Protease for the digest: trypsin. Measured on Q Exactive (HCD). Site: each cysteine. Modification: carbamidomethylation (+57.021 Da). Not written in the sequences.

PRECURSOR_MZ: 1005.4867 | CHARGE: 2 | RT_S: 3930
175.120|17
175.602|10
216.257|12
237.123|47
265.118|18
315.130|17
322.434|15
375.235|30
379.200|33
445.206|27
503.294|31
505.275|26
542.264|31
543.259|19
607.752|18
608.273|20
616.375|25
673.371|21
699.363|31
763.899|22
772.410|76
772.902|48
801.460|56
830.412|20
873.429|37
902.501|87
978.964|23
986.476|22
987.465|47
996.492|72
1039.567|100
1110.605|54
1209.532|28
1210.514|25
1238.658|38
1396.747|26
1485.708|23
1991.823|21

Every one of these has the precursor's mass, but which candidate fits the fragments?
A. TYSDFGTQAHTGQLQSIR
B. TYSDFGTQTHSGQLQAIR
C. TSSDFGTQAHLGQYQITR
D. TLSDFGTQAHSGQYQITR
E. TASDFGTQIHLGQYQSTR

Option A, TYSDFGTQAHTGQLQSIR. Matched b and y fragment ions: 14 for A, 8 for B, 1 for C, 1 for D and 1 for E.

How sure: near certain, 99%
Ions assigned:
| m/z | ion |
|---|---|
| 1039.57 | y9 |
| 902.50 | y8 |
| 772.41 | y14++ |
| 996.49 | p-H2O++ |
| 801.46 | y7 |
| 1110.61 | y10 |
| 237.12 | a2 |
| 1238.66 | y11 |
| 873.43 | y16++ |
| 503.29 | y4 |
| 375.24 | y3 |
| 1209.53 | b11 |
| 1396.75 | y13 |
| 616.38 | y5 |
| 763.90 | y14-NH3++ |
| 265.12 | b2 |
| 175.12 | y1 |